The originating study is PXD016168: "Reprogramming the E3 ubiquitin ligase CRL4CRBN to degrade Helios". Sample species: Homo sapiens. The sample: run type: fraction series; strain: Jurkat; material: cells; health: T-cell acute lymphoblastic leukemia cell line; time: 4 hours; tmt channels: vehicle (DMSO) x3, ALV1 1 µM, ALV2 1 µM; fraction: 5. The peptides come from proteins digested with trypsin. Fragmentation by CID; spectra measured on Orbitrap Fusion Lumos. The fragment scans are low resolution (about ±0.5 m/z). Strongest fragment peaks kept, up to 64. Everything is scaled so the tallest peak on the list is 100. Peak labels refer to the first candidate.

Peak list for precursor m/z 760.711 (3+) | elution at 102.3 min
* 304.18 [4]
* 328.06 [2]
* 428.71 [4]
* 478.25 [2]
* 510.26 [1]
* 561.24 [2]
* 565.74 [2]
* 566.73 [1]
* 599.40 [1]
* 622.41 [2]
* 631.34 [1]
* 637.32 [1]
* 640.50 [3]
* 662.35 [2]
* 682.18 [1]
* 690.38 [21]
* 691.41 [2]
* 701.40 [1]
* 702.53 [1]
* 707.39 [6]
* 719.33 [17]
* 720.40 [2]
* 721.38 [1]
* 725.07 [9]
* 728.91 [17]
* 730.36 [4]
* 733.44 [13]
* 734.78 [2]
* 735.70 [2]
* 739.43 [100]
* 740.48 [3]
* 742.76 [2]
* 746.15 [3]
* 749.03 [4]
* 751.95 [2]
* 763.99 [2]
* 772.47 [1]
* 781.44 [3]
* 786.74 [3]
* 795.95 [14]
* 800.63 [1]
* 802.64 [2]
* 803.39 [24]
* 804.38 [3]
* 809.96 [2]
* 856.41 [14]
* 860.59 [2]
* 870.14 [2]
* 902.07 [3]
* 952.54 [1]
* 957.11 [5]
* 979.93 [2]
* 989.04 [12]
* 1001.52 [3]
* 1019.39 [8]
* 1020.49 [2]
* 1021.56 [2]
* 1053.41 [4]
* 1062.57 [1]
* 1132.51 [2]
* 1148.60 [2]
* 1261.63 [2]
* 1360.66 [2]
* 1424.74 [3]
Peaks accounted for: 304.18: y2 +ER; 662.35: y5 +TQE; 719.33: y6 +G; 856.41: y7 +H; 428.71: y7^2; 1019.39: y8 +Y; 1132.51: y9 +L; 640.50: y10^2 +M[Oxidation]; 739.43: y12^2 +PT; 795.95: y13^2 +I; 902.07: y15^2 +PD; 478.25: b2 +[TMT6plex]-FT; 690.38: b4 +PD; 803.39: b5 +I; 1001.52: b7 +PT; 1148.60: b8 +M[Oxidation]; 1261.63: b9 +L; 1424.74: b10 +Y; 781.44: b11^2 +H; 809.96: b12^2 +G; 989.04: b15^2 +TQE; 1053.41: b16^2 +E; 730.36: y12-H2O^2; 565.74: b8-H2O^2; 691.41: b4 M+1; 720.40: y6 M+1; 804.38: b5 M+1; 1020.49: y8 M+1
ID: [TMT6plex]-FTPDIPTM[Oxidation]LYHGTQEER
Confidence in the match: 99%
Modifications: a TMT 6/10/11-plex tag on the N-terminus and oxidation on M8 | Explained intensity: 72% | Cleavages seen: 11 of 16 | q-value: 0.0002 | Protein match: Lymphoid-specific helicase (HELLS, Q9NRZ9) | Protein's organism: Homo sapiens